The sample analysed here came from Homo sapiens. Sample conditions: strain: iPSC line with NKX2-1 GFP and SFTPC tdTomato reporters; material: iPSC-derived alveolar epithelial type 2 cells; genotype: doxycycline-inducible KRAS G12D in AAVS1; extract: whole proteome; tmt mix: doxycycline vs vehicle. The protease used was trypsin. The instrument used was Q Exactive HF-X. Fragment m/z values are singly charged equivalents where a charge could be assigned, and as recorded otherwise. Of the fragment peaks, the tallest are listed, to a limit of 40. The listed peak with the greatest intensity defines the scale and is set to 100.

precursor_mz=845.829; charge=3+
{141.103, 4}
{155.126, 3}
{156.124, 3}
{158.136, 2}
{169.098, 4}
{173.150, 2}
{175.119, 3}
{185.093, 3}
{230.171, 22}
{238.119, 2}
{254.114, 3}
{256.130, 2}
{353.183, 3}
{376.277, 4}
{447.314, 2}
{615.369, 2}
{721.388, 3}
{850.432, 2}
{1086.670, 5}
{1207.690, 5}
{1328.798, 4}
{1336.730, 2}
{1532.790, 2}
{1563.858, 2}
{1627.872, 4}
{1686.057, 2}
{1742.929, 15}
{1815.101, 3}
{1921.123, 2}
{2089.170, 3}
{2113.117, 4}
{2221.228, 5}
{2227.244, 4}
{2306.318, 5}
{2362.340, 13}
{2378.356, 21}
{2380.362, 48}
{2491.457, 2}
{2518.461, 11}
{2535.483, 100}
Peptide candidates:
- (tmt)-GNTLK(tmt)NIEK(tmt)EC(cam)NAK(tmt)	90%
Modifications: a TMT 6/10/11-plex tag on the N-terminus, a TMT 6/10/11-plex tag on K5, a TMT 6/10/11-plex tag on K9, carbamidomethylation on C11 and a TMT 6/10/11-plex tag on K14
Formula: C98[13C]16H195N25[15N]4O32S
Explained intensity: 49%
Backbone bonds with an ion: 9 of 13
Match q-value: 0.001
Assignments: [(230.17, "tag ion"), (376.28, "y(1)"), (447.31, "y(2)"), (615.37, "b(4)"), (721.39, "y(4)"), (850.43, "y(5)"), (1086.67, "b(6)"), (1207.69, "y(6)"), (1328.80, "b(8)"), (1336.73, "y(7)"), (1563.86, "y(9)"), (1686.06, "b(9)"), (1815.10, "b(10)"), (1921.12, "y(10)"), (2089.17, "b(12)"), (2535.48, "precursor")]